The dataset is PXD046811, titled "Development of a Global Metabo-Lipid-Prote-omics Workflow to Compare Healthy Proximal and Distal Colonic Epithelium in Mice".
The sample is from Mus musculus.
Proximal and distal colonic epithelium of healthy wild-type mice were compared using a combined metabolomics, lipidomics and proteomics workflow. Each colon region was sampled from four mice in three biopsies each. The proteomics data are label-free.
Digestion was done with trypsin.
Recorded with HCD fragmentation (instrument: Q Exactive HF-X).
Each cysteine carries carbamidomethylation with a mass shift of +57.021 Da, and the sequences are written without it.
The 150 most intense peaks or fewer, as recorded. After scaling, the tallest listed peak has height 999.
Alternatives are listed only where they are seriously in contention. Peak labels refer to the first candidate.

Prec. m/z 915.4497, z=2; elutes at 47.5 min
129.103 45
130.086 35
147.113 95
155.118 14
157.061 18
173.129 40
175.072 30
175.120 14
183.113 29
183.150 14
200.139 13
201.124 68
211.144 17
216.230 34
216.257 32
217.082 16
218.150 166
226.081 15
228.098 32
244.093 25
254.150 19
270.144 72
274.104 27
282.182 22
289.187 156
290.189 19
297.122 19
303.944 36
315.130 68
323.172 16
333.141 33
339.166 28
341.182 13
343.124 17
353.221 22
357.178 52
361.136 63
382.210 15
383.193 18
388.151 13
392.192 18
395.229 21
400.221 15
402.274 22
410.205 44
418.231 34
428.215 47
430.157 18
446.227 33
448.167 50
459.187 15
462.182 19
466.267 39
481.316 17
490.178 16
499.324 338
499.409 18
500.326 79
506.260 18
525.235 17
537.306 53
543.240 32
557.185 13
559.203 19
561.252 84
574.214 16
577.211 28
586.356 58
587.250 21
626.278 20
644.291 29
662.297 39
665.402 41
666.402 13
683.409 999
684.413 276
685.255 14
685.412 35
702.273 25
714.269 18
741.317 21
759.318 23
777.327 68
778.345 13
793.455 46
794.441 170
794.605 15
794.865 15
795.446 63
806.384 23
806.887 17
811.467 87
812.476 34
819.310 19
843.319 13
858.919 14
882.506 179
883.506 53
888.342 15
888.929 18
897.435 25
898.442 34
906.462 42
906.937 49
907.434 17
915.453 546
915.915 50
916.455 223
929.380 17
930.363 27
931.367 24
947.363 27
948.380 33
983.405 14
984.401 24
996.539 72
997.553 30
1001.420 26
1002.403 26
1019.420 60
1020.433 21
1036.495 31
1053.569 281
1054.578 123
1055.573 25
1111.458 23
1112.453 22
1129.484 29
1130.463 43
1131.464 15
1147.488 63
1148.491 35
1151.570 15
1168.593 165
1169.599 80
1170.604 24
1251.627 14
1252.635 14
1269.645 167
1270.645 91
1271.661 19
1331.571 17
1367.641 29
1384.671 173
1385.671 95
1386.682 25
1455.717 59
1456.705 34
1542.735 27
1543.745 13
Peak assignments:
129.103,y1-H2O
130.086,y1-NH3
147.113,y1
157.061,int SS-H2O
173.129,a2
175.072,int SS
183.113,b2-H2O
183.150,int PL-CO
200.139,y2-H2O
201.124,b2
211.144,int PL
217.082,int DT
218.150,y2
270.144,b3-H2O
274.104,int SAD
282.182,int PLA
289.187,y3
290.189,y3 M+1
333.141,int SSSA
353.221,int PLAA
357.178,b4-H2O
361.136,int SSAD
395.229,int PSPL
402.274,y4
410.205,int QPSP
418.231,a5
428.215,b5-H2O
446.227,b5
466.267,int PSPLA
499.324,y5
500.326,y5 M+1
537.306,int PSPLAA
543.240,b6-H2O
561.252,b6
586.356,y6
644.291,b7-H2O
662.297,b7
665.402,y7-H2O
666.402,y7-H2O M+1
683.409,y7
684.413,y7 M+1
685.412,y7 M+2
759.318,b8-H2O
777.327,b8
793.455,y8-H2O
794.441,y8-NH3
795.446,y8-NH3 M+1
806.384,y17-H2O++
806.887,y17-H2O++ M+1
811.467,y8
812.476,y8 M+1
882.506,y9
883.506,y9 M+1
906.937,p-NH3++
907.434,p-NH3++ M+1
915.453,p++
996.539,y10
1001.420,b11-H2O
1002.403,b11-NH3
1019.420,b11
1053.569,y11
1054.578,y11 M+1
1055.573,y11 M+2
1129.484,b12-H2O
1130.463,b12-NH3
1131.464,b12-NH3 M+1
1147.488,b12
1148.491,b12 M+1
1151.570,y12-NH3
1168.593,y12
1169.599,y12 M+1
1170.604,y12 M+2
1251.627,y13-H2O
1252.635,y13-H2O M+1
1269.645,y13
1270.645,y13 M+1
1331.571,b14
1367.641,y14-NH3
1384.671,y14
1385.671,y14 M+1
1386.682,y14 M+2
1455.717,y15
1542.735,y16
1543.745,y16 M+1
Putative peptide: LSSSADTN(deam)GNAQPSPLAAK
Certainty: 99%
Modifications: deamidation on N8
Elemental formula: C75H124N22O31
Calculated monoisotopic mass: 1828.8803 Da
Intensity explained: 80%
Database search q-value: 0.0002
From protein: Sorbin and SH3 domain-containing protein 1 (Sorbs1, Q62417)
Location: 83-101
Precursor neutral mass: 1828.885 Da